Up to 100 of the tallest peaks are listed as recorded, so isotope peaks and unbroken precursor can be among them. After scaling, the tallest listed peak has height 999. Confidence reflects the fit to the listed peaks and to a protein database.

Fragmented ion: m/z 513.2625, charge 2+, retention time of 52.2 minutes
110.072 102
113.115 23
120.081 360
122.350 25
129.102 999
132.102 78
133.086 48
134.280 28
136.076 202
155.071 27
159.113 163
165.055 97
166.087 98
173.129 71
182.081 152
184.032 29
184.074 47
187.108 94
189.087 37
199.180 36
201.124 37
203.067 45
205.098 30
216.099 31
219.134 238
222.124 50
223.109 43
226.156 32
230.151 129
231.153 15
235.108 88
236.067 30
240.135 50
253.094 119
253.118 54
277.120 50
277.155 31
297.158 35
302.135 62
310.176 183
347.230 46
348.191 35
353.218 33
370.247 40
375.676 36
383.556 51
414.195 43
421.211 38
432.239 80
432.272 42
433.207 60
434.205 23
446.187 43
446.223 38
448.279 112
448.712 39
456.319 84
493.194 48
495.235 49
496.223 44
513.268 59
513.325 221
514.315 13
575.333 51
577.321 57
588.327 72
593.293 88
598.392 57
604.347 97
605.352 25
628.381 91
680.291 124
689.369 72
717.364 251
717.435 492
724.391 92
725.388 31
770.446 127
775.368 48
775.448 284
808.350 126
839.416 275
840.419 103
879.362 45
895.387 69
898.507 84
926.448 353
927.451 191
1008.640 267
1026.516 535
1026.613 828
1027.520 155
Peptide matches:
* VSDFETKSL - 0.99
Elemental formula: C45H72N10O17 | Monoisotopic mass: 1024.5077 Da | Cleavages seen: 8 of 8 | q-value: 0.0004 | Organism: Homo sapiens | Residues whose order the peaks leave open: none
Annotation: 120.081 (Imm-F) | 926.448 (y8) | 839.416 (y7) | 219.134 (y2) | 927.451 (y8 13C) | 159.113 (a2) | 448.279 (y4) | 840.419 (y7 13C) | 187.108 (b2) | 724.391 (y6) | 132.102 (y1) | 302.135 (b3) | 577.321 (y5) | 493.194 (internal DFET) | 347.230 (y3) | 446.223 (internal ETKS) | 201.124 (y2-H2O) | 725.388 (y6 13C)

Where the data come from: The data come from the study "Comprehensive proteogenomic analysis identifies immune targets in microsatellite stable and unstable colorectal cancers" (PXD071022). Species: Homo sapiens. Sample details: material: primary tumor tissue (colon); clinical group: colorectal adenocarcinoma; extract: HLA class I peptides (W6/32 immunoprecipitation). The peptides were analyzed without enzymatic digestion. Run on Orbitrap Ascend.